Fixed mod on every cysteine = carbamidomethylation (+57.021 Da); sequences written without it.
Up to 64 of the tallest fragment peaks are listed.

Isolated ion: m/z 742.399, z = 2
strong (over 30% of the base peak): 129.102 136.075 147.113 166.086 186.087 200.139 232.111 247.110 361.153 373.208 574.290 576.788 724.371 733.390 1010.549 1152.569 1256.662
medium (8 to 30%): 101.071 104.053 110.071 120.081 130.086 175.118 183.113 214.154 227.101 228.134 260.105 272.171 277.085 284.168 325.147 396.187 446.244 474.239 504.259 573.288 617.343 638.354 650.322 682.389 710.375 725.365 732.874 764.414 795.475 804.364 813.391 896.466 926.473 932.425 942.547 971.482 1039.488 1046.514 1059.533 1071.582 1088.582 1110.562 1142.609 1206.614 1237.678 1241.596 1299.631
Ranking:
1) QVNAEFLGDLIHK | high
Modifications: none; Chemical formula: C67H106N18O20; Share of listed intensity explained: 28%; Bonds covered: 8 of 12; Observed mass: 1482.783 Da
Explained peaks: 101.071 (a1), 110.071 (H immonium), 120.081 (F immonium), 129.102 (y1-H2O), 130.086 (y1-NH3), 147.113 (y1), 200.139 (a2), 228.134 (b2), 284.168 (y2), 325.147 (b3-NH3), 396.187 (b4-NH3), 682.389 (y6), 733.390 (prec-H2O^2), 795.475 (y7), 942.547 (y8), 1071.582 (y9), 1142.609 (y10), 1256.662 (y11)

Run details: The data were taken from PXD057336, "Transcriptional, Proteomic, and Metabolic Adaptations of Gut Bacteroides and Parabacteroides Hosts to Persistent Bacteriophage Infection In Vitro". The protease used was trypsin. The mass spectrometer used was Orbitrap Exploris 480, with HCD as the fragmentation method.